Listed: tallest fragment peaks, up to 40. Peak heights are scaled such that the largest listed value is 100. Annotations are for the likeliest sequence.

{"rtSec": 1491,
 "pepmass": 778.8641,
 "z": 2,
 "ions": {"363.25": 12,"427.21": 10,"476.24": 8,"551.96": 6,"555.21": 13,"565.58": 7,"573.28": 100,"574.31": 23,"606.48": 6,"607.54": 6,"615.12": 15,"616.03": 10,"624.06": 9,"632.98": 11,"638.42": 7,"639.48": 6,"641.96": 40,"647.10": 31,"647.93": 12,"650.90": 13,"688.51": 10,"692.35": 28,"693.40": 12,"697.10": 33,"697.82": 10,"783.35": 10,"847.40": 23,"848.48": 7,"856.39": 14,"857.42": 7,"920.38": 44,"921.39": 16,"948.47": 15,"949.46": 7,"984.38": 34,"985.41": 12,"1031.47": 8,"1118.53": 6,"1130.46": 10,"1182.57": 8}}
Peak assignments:
| m/z | ion |
|---|---|
| 363.25 | y3 |
| 476.24 | y4 |
| 573.28 | y5 |
| 847.40 | y7 |
| 948.47 | y8 |
| 1182.57 | y10 |
| 984.38 | b8 |
| 555.21 | y5-H2O |
| 692.35 | y6-H2O or b6-H2O |
| 574.31 | y5 isotope |
| 848.48 | y7 isotope |
| 949.46 | y8 isotope |
| 985.41 | b8 isotope |
Candidate: VM(+15.99)QSM(+15.99)THHPLTDK
Chance of being right: 99%
Runners-up: n/a
Modifications: oxidation on M2 and oxidation on M5
Theoretical neutral mass: 1555.7123 Da
Share of listed intensity explained: 44%
Backbone bonds with an ion: 6 of 12
Organism: Bdellovibrio bacteriovorus
Precursor neutral mass: 1555.714 Da
Residues whose order the peaks leave open: V1-Q3, S4-M5, T11-K13

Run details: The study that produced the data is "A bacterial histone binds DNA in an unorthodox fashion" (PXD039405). The study tests whether the histone-fold protein Bd0055 is an abundant chromatin component in the predatory bacterium Bdellovibrio bacteriovorus. Label-free proteomics was done on whole cell extracts of attack-phase cells and on sucrose-gradient fractions (soluble top fraction versus nucleoid fraction) to measure protein abundance and nucleoid enrichment. This deposit holds whole cell extract runs and top-fraction runs, each in duplicate. Recorded for this sample: organism: Bdellovibrio bacteriovorus; material: cells; extract: sucrose gradient top fraction (soluble cytosolic proteins); method: LTQ Orbitrap Velos, CID, 120 min stepped gradient. The proteins were cleaved with trypsin. Peptides were fragmented with CID. Fragment masses are of low resolution, good to about 0.5 m/z.